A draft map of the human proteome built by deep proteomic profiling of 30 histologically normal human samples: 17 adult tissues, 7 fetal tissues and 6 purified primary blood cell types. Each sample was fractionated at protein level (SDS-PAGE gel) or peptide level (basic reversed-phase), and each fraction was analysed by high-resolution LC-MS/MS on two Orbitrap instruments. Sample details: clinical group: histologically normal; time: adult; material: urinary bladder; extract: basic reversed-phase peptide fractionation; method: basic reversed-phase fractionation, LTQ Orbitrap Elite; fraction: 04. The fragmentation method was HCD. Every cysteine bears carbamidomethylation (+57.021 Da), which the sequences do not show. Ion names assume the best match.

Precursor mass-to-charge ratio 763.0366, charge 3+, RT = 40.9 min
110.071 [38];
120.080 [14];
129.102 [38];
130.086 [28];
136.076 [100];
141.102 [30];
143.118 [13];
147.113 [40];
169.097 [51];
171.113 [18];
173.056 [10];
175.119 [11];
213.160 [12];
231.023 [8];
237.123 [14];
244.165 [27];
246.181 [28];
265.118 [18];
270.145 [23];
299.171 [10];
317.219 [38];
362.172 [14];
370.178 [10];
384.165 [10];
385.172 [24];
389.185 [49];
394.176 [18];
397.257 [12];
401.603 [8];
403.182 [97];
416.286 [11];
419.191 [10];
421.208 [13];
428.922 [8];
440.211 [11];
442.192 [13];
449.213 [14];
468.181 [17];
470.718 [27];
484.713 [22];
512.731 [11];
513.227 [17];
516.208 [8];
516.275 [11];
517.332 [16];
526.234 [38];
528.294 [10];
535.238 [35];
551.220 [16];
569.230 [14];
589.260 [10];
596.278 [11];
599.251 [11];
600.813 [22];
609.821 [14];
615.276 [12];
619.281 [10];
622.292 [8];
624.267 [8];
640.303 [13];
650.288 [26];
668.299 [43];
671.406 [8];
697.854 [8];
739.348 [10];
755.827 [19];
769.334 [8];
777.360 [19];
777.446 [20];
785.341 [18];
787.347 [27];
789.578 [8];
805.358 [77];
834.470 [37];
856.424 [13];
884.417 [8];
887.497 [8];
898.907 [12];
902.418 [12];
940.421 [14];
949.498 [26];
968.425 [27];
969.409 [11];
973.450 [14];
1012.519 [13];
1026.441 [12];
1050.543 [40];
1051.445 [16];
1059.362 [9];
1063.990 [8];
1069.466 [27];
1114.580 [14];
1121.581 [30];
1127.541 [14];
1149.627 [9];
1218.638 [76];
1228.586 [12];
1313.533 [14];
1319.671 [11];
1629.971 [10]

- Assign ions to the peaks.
  y1 (147.113), y2 (246.181), y3 (317.219), y4 (416.286), y5 (517.332), y7 (777.446), y8 (834.470), y9 (949.498), y10 (1050.543), y11 (1121.581), y12 (1218.638), y12^2 (609.821), y13 (1319.671), b2 (173.056), b5 (468.181), b6 (569.230), b7 (668.299), b8 (805.358), b8^2 (403.182), b9 (968.425), b9^2 (484.713), b10 (1069.466), b10^2 (535.238), b12^2 (619.281), b15^2 (755.827), y1-H2O (129.102), y1-NH3 (130.086), y12-H2O^2 (600.813), b6-H2O (551.220), b7-H2O (650.288), b8-H2O (787.347), b8-H2O^2 (394.176), b10-H2O^2 (526.234), a7 (640.303), a8 (777.360), a9 (940.421), int PA-CO (141.102), int VA-CO (143.118), int PA (169.097), int VA (171.113), int YT-CO (237.123), int YT (265.118), int TPA (270.145), int YTP (362.172), int PATD (385.172), int GPYT (419.191), int PATDG (442.192), H immonium (110.071), Y immonium (136.076)

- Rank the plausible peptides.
  GDGTHTVHYTPATDGPYTVAVK
ID confidence: very strong
Not ruled out: -

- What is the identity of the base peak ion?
  The ion at m/z 136.076 is Y immonium, corresponding to the immonium ion of tyrosine.

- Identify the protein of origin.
  Filamin-C (FLNC, Q14315), residues 1497 to 1518.

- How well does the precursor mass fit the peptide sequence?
  Calculated m/z 763.0378 implies an error of -1.6 ppm.